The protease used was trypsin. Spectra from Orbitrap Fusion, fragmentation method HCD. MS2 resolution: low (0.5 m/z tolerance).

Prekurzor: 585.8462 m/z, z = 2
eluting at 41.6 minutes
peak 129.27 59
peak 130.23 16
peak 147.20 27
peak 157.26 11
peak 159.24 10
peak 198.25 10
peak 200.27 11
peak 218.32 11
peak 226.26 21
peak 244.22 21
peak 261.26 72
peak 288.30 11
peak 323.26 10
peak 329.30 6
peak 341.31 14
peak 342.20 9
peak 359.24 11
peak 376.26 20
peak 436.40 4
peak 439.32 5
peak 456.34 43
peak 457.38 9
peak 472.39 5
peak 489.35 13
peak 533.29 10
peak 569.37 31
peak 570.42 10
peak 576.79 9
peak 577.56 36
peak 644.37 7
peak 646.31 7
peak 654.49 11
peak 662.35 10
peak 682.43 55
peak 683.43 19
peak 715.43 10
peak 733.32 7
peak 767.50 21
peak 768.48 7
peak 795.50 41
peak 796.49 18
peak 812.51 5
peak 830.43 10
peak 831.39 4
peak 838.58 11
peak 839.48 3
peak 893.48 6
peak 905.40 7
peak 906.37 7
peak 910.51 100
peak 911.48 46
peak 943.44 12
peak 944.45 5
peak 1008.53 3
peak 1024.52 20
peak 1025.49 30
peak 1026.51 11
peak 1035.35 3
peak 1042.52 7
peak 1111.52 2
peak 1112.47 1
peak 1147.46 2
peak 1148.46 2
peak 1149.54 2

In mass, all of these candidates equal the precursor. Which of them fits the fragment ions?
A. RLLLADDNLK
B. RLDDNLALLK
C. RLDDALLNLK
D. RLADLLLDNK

Selected: D, RLADLLLDNK. Tally of matched b and y ions: 7 for A, 4 for B, 5 for C and 13 for D.

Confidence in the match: very strong, 99%
Marked peaks:
a1: 129.27
y1: 147.20
y2-NH3: 244.22
y2: 261.26
b3-H2O: 323.26
b3: 341.31
y3-NH3: 359.24
y3: 376.26
b4-NH3: 439.32
b4: 456.34
b4 iso1: 457.38
y4-NH3: 472.39
y4: 489.35
b5: 569.37
b5 iso1: 570.42
parent-H2O++: 576.79
a6: 654.49
b6: 682.43
b6 iso1: 683.43
y6: 715.43
b7: 795.50
b7 iso1: 796.49
y7-H2O: 812.51
y7: 830.43
y7 iso1: 831.39
b8-NH3: 893.48
b8: 910.51
b8 iso1: 911.48
b9: 1024.52